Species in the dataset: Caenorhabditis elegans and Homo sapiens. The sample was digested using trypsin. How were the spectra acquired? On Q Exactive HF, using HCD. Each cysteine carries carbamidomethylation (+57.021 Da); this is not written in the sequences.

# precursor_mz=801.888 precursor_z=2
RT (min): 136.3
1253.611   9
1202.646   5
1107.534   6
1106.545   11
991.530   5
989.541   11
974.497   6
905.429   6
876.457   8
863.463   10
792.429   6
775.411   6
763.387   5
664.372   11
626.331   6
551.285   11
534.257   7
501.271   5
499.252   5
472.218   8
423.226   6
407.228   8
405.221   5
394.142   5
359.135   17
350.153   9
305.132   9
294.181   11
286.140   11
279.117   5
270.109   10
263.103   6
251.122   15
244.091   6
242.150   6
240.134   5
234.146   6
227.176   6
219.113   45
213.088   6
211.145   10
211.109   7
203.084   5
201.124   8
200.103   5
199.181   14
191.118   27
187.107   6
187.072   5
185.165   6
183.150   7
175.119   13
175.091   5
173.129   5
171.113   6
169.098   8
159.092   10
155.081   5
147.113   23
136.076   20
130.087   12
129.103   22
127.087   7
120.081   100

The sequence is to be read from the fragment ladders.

The precursor is at m/z 801.888, its charge is 2+, and its neutral mass is 1601.761 Da.

y series, read from the C-terminus, starting from water plus a proton (19.018):
y1 147.113: +128.095 = K
y2 294.181: +147.068 = F
y3 423.226: +129.045 = E
y4 551.285: +128.059 = Q
y5 664.372: +113.087 = L/I
y6 792.429: +128.057 = Q
y7 863.463: +71.034 = A
y8 991.530: +128.067 = Q
y9 1106.545: +115.015 = D
y10 1253.611: +147.066 = F
MH+ minus the last y ion: 349.16 = a mass that would fit W + Y

b ions: N-terminus first, starting mass one proton (1.007):
b2 219.113: +218.106 = a mass that would fit A + F
b3 350.153: +131.040 = M

From these steps alone: [218.106]MFDQAQLQEFK. L = Leu or Ile.

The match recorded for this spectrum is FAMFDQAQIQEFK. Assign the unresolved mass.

FA weighs 218.106, for the gap of 218.106.
Peptide mass: 1601.755 Da (calculated).

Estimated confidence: 99%
Fragment matches:
ion	m/z
immonium F	120.08
y_1-H2O	129.10
y_1-NH3	130.09
y_1	147.11
internal-AM-CO	175.09
a_2	191.12
internal-QA	200.10
internal-AM	203.08
b_2	219.11
internal-QI	242.15
internal-DQ	244.09
internal-MF-CO	251.12
internal-FD	263.10
internal-MF	279.12
y_2	294.18
b_3	350.15
internal-MFD	394.14
y_3-H2O	405.22
y_3	423.23
internal-QIQE	499.25
y_4-NH3	534.26
y_4	551.29
y_5	664.37
y_6-NH3	775.41
y_6	792.43
y_7	863.46
y_8-NH3	974.50
y_8	991.53
y_9	1106.55
y_10	1253.61